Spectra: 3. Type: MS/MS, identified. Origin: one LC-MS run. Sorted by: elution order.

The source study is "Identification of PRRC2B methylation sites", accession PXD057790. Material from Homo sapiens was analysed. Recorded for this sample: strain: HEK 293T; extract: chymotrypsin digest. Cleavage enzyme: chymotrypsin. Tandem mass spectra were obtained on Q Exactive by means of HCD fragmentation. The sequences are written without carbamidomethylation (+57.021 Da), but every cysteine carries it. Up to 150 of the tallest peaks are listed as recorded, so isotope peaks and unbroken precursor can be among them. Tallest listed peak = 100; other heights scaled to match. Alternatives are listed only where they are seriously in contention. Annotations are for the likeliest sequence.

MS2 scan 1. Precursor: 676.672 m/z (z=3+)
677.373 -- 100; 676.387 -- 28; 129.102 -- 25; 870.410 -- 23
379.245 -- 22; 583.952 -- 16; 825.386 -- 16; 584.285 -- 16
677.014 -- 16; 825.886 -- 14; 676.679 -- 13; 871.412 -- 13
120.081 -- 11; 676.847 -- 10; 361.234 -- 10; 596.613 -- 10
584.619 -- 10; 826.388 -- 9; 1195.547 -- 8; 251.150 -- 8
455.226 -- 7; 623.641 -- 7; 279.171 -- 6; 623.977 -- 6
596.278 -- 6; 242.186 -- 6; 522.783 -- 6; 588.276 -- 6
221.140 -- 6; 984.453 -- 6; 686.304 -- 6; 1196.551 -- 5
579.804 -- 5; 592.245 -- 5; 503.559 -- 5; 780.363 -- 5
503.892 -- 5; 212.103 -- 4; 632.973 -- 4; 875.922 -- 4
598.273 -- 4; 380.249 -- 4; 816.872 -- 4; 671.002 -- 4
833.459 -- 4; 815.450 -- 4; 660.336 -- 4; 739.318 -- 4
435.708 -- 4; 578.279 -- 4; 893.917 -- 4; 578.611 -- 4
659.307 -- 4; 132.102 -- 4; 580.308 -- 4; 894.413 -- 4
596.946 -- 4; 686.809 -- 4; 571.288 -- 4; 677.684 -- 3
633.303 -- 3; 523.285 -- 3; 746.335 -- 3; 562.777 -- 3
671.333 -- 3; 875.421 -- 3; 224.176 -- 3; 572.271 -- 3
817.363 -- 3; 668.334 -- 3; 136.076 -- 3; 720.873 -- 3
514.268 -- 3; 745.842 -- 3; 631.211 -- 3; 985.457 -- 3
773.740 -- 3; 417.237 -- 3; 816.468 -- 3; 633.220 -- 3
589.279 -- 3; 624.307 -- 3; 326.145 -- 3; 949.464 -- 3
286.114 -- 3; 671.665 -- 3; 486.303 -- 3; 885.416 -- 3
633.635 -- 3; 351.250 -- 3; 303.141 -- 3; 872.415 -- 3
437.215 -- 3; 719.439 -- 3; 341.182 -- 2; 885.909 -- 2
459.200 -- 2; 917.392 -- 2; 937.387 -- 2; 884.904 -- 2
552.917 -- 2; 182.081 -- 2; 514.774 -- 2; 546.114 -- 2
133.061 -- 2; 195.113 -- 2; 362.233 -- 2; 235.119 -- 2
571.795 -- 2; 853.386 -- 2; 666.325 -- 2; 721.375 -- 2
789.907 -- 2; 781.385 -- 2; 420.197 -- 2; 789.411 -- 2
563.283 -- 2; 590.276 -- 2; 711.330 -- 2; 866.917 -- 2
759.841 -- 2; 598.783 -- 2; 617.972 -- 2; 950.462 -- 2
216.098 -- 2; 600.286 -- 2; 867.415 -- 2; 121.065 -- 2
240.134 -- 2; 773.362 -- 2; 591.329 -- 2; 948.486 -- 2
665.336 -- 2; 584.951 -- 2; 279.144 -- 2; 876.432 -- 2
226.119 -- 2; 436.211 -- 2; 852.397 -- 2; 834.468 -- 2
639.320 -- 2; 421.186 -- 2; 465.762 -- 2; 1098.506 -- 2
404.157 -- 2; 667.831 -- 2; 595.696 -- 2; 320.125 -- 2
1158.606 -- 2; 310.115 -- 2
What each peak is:
m/z 132.102: y1
m/z 279.171: y2
m/z 588.276: y5
m/z 659.307: y6
m/z 773.362: y7
m/z 870.410: y8
m/z 435.708: y8++
m/z 984.453: y9
m/z 1098.506: y10
m/z 1195.547: y11
m/z 598.273: y11++
m/z 825.386: y15++
m/z 893.917: y16++
m/z 596.278: y16+++
m/z 242.186: b2
m/z 379.245: b3
m/z 591.329: b5
m/z 833.459: b7
m/z 417.237: b7++
m/z 465.762: b8++
m/z 522.783: b9++
m/z 1158.606: b10
m/z 579.804: b10++
m/z 720.873: b13++
m/z 789.411: b14++
m/z 875.421: b16++
m/z 852.397: y8-H2O
m/z 853.386: y8-NH3
m/z 816.872: y15-NH3++
m/z 884.904: y16-H2O++
m/z 885.416: y16-NH3++
m/z 224.176: b2-H2O
m/z 361.234: b3-H2O
m/z 815.450: b7-H2O
m/z 514.268: b9-NH3++
m/z 571.288: b10-NH3++
m/z 866.917: b16-NH3++
m/z 351.250: a3
m/z 671.002: p-NH3+++
m/z 212.103: int NP
m/z 235.119: int HP
m/z 251.150: int LH
m/z 310.115: int HGD
m/z 320.125: int GDF
m/z 326.145: int NPN
m/z 341.182: int PDK
m/z 420.197: int PNAH
m/z 455.226: int PDKN
m/z 592.245: int PNAHGD
m/z 120.081: immonium F
m/z 362.233: b3-H2O isotope
m/z 380.249: b3 isotope
m/z 436.211: y8++ isotope
m/z 514.774: b9-NH3++ isotope
m/z 523.285: b9++ isotope
m/z 571.795: b10-NH3++ isotope
m/z 580.308: b10++ isotope
m/z 589.279: y5 isotope
m/z 596.613: y16+++ isotope
m/z 596.946: y16+++ 2nd isotope
m/z 671.333: p-NH3+++ isotope
m/z 671.665: p-NH3+++ 2nd isotope
m/z 721.375: b13++ isotope
m/z 789.907: b14++ isotope
m/z 825.886: y15++ isotope
m/z 826.388: y15++ 2nd isotope
m/z 834.468: b7 isotope
m/z 867.415: b16-NH3++ isotope
m/z 871.412: y8 isotope
m/z 872.415: y8 2nd isotope
m/z 875.922: b16++ isotope
m/z 894.413: y16++ isotope
m/z 985.457: y9 isotope
m/z 1196.551: y11 isotope
Best hit: KLHPDKNPNNPNAHGDFL - secure

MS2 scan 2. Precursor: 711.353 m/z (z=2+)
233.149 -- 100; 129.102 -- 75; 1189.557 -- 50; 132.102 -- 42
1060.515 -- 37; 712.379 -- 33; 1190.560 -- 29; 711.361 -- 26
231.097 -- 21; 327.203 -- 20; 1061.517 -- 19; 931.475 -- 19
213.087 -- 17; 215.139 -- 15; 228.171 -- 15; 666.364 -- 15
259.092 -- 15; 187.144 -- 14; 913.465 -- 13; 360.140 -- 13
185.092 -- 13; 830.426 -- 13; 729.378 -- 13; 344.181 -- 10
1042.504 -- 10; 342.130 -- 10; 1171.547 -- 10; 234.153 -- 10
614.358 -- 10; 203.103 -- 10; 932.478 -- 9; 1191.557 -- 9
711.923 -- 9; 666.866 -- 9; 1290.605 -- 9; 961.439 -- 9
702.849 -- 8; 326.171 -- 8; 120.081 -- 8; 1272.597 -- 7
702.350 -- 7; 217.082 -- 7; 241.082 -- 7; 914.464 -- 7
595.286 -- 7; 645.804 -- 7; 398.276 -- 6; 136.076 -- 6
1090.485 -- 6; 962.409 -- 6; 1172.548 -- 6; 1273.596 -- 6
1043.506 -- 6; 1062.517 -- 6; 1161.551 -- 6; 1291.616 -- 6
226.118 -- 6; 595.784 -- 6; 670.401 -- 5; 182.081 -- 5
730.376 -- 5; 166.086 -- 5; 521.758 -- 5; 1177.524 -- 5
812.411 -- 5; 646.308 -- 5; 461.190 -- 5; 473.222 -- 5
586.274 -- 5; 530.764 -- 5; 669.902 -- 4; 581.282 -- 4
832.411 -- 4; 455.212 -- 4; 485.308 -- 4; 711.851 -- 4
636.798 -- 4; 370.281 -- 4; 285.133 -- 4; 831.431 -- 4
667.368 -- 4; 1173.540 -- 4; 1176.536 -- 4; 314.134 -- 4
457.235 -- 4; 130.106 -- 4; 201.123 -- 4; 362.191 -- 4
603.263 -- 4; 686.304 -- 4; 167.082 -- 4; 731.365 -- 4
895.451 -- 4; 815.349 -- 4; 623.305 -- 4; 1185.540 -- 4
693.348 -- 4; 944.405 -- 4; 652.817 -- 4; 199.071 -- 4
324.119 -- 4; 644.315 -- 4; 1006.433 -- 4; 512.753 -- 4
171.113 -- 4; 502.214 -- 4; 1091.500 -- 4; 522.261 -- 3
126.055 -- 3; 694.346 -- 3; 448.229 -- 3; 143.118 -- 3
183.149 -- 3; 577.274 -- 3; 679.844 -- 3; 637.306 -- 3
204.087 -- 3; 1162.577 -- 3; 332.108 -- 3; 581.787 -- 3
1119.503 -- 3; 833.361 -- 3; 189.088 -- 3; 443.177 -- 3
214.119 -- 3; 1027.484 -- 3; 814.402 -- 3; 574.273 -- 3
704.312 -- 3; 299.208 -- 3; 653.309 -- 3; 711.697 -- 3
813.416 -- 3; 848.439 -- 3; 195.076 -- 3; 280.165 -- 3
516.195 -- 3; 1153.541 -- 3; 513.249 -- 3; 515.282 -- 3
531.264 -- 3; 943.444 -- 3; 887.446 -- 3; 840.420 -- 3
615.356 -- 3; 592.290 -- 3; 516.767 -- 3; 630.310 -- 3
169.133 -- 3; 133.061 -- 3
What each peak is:
m/z 132.102: y1
m/z 233.149: y2
m/z 362.191: y3
m/z 228.171: b2
m/z 398.276: b4
m/z 485.308: b5
m/z 729.378: b7
m/z 830.426: b8
m/z 931.475: b9
m/z 1060.515: b10
m/z 530.764: b10++
m/z 1189.557: b11
m/z 595.286: b11++
m/z 1290.605: b12
m/z 645.804: b12++
m/z 215.139: y2-H2O
m/z 344.181: y3-H2O
m/z 473.222: y4-H2O
m/z 574.273: y5-H2O
m/z 1119.503: y10-H2O
m/z 1176.536: y11-H2O
m/z 652.817: y12-H2O++
m/z 653.309: y12-NH3++
m/z 812.411: b8-H2O
m/z 913.465: b9-H2O
m/z 457.235: b9-H2O++
m/z 1042.504: b10-H2O
m/z 521.758: b10-H2O++
m/z 1171.547: b11-H2O
m/z 586.274: b11-H2O++
m/z 1272.597: b12-H2O
m/z 636.798: b12-H2O++
m/z 370.281: a4
m/z 702.350: p-H2O++
m/z 143.118: int GL-CO
m/z 171.113: int GL
m/z 185.092: int TT-H2O
m/z 189.088: int SE-CO
m/z 199.071: int SE-H2O
m/z 201.123: int LS
m/z 203.103: int TT
m/z 213.087: int TE-H2O
m/z 217.082: int SE
m/z 231.097: int TE
m/z 241.082: int EE-H2O
m/z 259.092: int EE
m/z 299.208: int KGL
m/z 332.108: int SED
m/z 342.130: int TEE-H2O
m/z 360.140: int TEE
m/z 461.190: int TTEE
m/z 234.153: y2 isotope
m/z 522.261: b10-H2O++ isotope
m/z 531.264: b10++ isotope
m/z 595.784: b11++ isotope
m/z 646.308: b12++ isotope
m/z 702.849: p-H2O++ isotope
m/z 730.376: b7 isotope
m/z 813.416: b8-H2O isotope
m/z 831.431: b8 isotope
m/z 914.464: b9-H2O isotope
m/z 932.478: b9 isotope
m/z 1043.506: b10-H2O isotope
m/z 1061.517: b10 isotope
m/z 1062.517: b10 2nd isotope
m/z 1172.548: b11-H2O isotope
m/z 1190.560: b11 isotope
m/z 1191.557: b11 2nd isotope
m/z 1273.596: b12-H2O isotope
m/z 1291.616: b12 isotope
Best hit: VKGLSEDTTEETL - secure

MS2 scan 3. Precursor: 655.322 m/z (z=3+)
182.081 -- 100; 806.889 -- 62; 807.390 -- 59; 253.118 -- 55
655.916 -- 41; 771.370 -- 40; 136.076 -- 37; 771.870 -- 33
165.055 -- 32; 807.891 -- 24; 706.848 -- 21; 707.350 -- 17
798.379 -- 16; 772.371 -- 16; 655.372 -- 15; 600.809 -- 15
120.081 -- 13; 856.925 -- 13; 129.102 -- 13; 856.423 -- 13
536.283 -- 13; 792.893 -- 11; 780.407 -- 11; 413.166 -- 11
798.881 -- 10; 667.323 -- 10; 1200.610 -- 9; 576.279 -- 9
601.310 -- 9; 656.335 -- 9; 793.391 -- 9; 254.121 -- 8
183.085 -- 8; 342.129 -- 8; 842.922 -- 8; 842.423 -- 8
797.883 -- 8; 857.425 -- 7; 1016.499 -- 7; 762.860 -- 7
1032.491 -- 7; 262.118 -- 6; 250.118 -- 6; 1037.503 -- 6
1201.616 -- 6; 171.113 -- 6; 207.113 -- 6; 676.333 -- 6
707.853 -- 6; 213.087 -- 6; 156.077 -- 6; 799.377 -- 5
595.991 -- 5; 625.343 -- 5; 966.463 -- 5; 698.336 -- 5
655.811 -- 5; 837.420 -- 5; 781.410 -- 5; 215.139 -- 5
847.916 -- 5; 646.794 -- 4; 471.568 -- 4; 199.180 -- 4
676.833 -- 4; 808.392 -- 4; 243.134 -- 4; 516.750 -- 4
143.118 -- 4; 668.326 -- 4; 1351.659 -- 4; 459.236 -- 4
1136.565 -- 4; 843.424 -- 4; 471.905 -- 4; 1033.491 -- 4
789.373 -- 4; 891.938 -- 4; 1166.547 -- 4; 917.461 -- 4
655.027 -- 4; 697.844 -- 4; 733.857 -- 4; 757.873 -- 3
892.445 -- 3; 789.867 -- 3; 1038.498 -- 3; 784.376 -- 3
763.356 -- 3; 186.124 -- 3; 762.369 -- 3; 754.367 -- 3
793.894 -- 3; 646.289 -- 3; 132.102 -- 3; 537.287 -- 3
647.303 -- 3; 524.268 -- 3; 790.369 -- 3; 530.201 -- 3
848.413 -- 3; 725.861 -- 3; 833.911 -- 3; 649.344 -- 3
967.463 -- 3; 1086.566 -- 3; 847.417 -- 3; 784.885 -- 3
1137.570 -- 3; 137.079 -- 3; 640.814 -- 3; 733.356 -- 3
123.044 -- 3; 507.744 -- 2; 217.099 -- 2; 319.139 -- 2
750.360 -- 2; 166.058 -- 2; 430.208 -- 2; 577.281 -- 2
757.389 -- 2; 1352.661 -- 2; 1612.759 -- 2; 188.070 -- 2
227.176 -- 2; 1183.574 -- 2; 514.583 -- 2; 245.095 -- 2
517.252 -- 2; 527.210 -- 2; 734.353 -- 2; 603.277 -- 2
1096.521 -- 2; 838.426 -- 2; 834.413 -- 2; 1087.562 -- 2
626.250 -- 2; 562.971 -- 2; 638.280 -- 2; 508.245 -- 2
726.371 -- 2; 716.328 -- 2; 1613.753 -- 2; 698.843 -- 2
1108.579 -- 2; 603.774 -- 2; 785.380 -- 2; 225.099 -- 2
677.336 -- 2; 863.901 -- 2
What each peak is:
m/z 182.081: y1
m/z 253.118: y2
m/z 262.118: b2
m/z 319.139: b3
m/z 576.279: b5
m/z 1086.566: b10
m/z 1200.610: b11
m/z 600.809: b11++
m/z 706.848: b13++
m/z 771.370: b14++
m/z 1612.759: b15
m/z 806.889: b15++
m/z 856.423: b16++
m/z 891.938: b17++
m/z 750.360: y14-H2O++
m/z 245.095: b2-NH3
m/z 430.208: b4-NH3
m/z 1183.574: b11-NH3
m/z 697.844: b13-H2O++
m/z 698.336: b13-NH3++
m/z 762.369: b14-H2O++
m/z 762.860: b14-NH3++
m/z 797.883: b15-H2O++
m/z 798.379: b15-NH3++
m/z 847.417: b16-H2O++
m/z 847.916: b16-NH3++
m/z 143.118: int GI-CO
m/z 171.113: int GI
m/z 186.124: int GK
m/z 213.087: int PD
m/z 342.129: int PDE
m/z 413.166: int PDEA
m/z 625.343: int PSRGIN
m/z 120.081: immonium F
m/z 136.076: immonium Y
m/z 137.079: immonium Y isotope
m/z 183.085: y1 isotope
m/z 254.121: y2 isotope
m/z 577.281: b5 isotope
m/z 601.310: b11++ isotope
m/z 698.843: b13-NH3++ isotope
m/z 707.350: b13++ isotope
m/z 707.853: b13++ 2nd isotope
m/z 763.356: b14-NH3++ isotope
m/z 771.870: b14++ isotope
m/z 772.371: b14++ 2nd isotope
m/z 798.881: b15-NH3++ isotope
m/z 799.377: b15-NH3++ 2nd isotope
m/z 807.390: b15++ isotope
m/z 807.891: b15++ 2nd isotope
m/z 808.392: b15++ 3rd isotope
m/z 848.413: b16-NH3++ isotope
m/z 856.925: b16++ isotope
m/z 857.425: b16++ 2nd isotope
m/z 892.445: b17++ isotope
m/z 1087.562: b10 isotope
m/z 1201.616: b11 isotope
m/z 1613.753: b15 isotope
Best hit: FNGKEPSRGINPDEAVAY - secure